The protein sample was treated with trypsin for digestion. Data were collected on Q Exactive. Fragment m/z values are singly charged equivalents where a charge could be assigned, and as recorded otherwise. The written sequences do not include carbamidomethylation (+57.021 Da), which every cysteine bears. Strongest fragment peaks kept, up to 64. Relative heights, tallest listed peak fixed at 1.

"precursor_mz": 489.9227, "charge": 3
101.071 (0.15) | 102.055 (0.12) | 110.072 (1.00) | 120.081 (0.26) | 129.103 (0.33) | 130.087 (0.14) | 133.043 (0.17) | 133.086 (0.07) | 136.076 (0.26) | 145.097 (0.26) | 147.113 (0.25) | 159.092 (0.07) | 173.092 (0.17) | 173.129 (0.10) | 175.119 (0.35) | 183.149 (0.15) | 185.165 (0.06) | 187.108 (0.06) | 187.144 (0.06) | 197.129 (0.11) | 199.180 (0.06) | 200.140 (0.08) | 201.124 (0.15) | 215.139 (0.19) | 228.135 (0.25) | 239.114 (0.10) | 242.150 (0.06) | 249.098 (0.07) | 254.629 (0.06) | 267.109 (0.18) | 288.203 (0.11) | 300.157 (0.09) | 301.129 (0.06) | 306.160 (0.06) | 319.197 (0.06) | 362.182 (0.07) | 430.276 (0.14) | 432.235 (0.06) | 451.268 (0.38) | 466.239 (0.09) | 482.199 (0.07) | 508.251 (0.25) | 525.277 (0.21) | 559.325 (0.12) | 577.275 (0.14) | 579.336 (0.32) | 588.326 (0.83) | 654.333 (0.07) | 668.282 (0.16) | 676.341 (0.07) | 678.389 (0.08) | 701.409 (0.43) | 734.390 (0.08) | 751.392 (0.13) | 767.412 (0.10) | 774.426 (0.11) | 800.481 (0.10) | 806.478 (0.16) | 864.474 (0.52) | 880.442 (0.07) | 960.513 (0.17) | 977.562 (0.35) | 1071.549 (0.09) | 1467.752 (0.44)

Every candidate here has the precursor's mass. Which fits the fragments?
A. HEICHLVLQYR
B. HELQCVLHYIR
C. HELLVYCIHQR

B

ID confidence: almost certain, 99%
Explained peaks: 175.119: y1, 288.203: y2, 451.268: y3, 588.326: y4, 701.409: y5, 800.481: y6, 960.513: y7, 267.109: b2, 508.251: b4, 254.629: b4^2+, 668.282: b5, 880.442: b7, 1071.549: y8-NH3, 249.098: b2-H2O, 362.182: b3-H2O, 239.114: a2, 1467.752: p, 242.150: int(LQ), 301.129: int(HY), 101.071: immonium Q, 102.055: immonium E, 110.072: immonium H, 133.043: immonium C(cam), 136.076: immonium Y